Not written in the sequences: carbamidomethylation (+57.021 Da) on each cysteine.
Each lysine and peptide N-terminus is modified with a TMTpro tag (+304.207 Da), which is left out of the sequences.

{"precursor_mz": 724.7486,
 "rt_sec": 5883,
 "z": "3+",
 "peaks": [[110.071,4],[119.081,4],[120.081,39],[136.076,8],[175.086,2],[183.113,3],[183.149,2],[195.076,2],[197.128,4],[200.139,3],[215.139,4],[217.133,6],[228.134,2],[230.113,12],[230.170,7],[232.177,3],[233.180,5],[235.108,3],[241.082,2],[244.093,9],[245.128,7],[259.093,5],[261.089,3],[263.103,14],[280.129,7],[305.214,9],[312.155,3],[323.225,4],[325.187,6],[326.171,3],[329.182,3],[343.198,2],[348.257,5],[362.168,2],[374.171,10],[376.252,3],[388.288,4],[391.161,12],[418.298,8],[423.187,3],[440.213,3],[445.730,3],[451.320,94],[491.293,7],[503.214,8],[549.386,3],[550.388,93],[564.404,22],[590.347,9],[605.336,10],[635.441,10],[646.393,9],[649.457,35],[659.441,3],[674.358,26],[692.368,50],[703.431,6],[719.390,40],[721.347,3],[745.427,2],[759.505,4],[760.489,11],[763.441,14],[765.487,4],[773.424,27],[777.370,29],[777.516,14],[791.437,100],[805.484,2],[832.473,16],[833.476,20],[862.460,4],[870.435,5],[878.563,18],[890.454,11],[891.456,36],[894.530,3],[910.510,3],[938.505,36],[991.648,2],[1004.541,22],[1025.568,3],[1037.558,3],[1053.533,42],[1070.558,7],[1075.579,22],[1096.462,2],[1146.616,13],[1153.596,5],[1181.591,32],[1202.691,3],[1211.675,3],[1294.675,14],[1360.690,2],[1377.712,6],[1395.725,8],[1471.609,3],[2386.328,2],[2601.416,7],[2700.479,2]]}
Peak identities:
| m/z | ion |
|---|---|
| 451.32 | y1 |
| 550.39 | y2 |
| 649.46 | y3 |
| 777.52 | y4 |
| 878.56 | y5 |
| 991.65 | y6 |
| 491.29 | b1 |
| 605.34 | b2 |
| 692.37 | b3 |
| 791.44 | b4 |
| 938.51 | b5 |
| 1053.53 | b6 |
| 1181.59 | b7 |
| 1294.68 | b8 |
| 1395.73 | b9 |
| 759.51 | y4-18 |
| 760.49 | y4-17 |
| 832.47 | y12-18^2+ |
| 674.36 | b3-18 |
| 773.42 | b4-18 |
| 1377.71 | b9-18 |
| 763.44 | a4 |
| 910.51 | a5 |
| 1153.60 | a7 |
| 197.13 | LT-18 internal |
| 200.14 | QV-28 internal |
| 215.14 | LT internal |
| 228.13 | QV internal |
| 230.11 | TQ internal |
| 235.11 | FD-28 internal |
| 244.09 | DQ internal |
| 263.10 | FD internal |
| 325.19 | QLT-18 internal |
| 329.18 | TQV internal |
| 343.20 | QLT internal |
| 362.17 | VFD internal |
| 391.16 | FDQ internal |
| 120.08 | imm. F |
| 305.21 | cleaved tag |
Proposed peptides: {"WNSVFDQLTQVVK": "99%"}
Modified residues: only the fixed ones; Chemical formula: C88[13C]14H160N20[15N]4O27; Calculated monoisotopic mass: 2171.2236 Da; Mass error: +0.2 ppm; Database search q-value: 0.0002; Protein match: mitogen-activated protein kinase kinase (Map2k4, A0ABK0L269); Taxon: Rattus norvegicus; Precursor neutral mass: 2171.224 Da; Order taken from the database: none

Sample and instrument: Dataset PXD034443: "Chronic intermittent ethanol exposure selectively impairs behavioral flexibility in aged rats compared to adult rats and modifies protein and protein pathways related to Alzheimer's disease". The sample was obtained from Rattus norvegicus. Conditions of this sample: material: hippocampus; time: aged (70 weeks old at start); tmt mix: ethanol gavage and water gavage rats; fraction: 20. Digested with trypsin. Measured on Q Exactive HF.